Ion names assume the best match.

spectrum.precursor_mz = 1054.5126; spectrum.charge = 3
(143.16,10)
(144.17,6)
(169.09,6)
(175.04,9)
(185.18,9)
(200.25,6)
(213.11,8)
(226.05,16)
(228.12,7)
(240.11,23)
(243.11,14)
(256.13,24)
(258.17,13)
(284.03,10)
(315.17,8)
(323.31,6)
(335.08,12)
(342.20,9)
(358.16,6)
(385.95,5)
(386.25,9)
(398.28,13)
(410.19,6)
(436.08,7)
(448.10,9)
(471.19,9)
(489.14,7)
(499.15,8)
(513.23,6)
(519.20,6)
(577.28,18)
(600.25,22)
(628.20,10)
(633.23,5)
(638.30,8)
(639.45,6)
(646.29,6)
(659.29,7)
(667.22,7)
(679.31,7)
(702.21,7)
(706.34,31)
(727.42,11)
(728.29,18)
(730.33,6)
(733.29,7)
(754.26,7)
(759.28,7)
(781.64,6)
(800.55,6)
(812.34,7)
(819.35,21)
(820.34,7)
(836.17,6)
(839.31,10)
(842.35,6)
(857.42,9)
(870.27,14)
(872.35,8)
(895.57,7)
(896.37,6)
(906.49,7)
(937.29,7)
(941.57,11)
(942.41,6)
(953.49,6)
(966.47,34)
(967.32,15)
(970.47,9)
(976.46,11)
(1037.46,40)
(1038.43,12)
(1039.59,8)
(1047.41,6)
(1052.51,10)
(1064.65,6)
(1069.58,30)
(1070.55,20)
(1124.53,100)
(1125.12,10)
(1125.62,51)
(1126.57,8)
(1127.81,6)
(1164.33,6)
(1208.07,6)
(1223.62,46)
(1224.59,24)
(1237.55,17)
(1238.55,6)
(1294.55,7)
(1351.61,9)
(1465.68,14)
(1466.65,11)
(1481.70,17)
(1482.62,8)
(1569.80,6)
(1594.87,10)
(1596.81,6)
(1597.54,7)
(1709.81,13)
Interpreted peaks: 175.04: y1 +R, 335.08: y2 +C[Carbamidomethyl], 448.10: y3 +I, 577.28: y4 +E, 706.34: y5 +E, 819.35: y6 +L, 410.19: y6^2, 966.47: y7 +F, 1037.46: y8 +A, 519.20: y8^2, 1124.53: y9 +S, 1223.62: y10 +V, 1351.61: y11 +Q, 1465.68: y12 +N, 733.29: y12^2, 1594.87: y13 +E, 213.11: b2 +VI, 342.20: b3 +E, 812.34: b8, 941.57: b9 +E, 471.19: b9^2, 1069.58: b10 +Q, 1237.55: b12 +PA, 1294.55: b13 +G, 728.29: b14^2 +C[Carbamidomethyl], 1052.51: b10-NH3, 185.18: a2, 820.34: y6 M+1, 942.41: b9 M+1, 967.32: y7 M+1, 1038.43: y8 M+1, 1070.55: b10 M+1, 1224.59: y10 M+1, 1466.65: y12 M+1
First choice: VIEKPTGSEQPAGC[Carbamidomethyl]LENQVSAFLEEIC[Carbamidomethyl]R (firm)
Bond coverage: 21 of 27; Measured neutral mass: 3160.516 Da; Stretches of unproven order: V1-I2, K4-S8, P11-A12

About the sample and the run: Digestion of the proteins employed trypsin. Fragmentation: HCD. The fragment scans are low resolution (about ±0.5 m/z).